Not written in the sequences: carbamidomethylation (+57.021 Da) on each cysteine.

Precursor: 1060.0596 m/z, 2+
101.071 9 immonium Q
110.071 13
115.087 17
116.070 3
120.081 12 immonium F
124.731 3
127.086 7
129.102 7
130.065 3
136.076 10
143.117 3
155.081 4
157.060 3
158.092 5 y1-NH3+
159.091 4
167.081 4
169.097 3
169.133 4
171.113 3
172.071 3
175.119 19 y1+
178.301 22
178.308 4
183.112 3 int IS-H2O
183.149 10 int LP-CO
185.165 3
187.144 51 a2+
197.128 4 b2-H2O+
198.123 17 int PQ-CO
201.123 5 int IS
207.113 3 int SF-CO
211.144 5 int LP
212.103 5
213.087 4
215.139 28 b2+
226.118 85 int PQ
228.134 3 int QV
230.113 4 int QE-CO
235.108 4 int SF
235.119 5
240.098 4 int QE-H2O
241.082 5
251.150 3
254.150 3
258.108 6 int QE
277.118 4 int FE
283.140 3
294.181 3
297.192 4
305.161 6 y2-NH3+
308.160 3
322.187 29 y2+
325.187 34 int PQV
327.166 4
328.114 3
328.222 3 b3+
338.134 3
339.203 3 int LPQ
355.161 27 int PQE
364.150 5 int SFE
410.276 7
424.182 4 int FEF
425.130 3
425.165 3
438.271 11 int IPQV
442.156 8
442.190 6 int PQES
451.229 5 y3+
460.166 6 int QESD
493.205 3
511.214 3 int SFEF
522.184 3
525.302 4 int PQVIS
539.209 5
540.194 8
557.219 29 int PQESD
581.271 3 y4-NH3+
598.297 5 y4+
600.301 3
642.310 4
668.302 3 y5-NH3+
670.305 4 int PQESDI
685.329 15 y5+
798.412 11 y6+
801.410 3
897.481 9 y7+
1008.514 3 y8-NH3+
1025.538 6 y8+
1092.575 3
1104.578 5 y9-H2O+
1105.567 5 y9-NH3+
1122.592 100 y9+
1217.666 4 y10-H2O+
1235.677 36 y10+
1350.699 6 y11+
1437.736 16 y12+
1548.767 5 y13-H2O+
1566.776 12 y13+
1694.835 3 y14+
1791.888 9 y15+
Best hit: TLLPQESDIPQVISFEFR
How sure: secure, 99%
Lower-ranked matches: -
Modified residues: none | Molecular formula: C97H151N23O30 | Bond coverage: 16 of 17 | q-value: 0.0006 | Protein match: Basement membrane-specific heparan sulfate proteoglycan core protein (O3P69_003490, A0AAW0UMJ9) | Protein's organism: Scylla paramamosain | Neutral mass: 2118.105 Da

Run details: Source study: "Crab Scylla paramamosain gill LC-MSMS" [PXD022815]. The material is from Scylla paramamosain. Protein cleavage by trypsin. Spectra were recorded on Orbitrap Fusion Lumos using HCD fragmentation.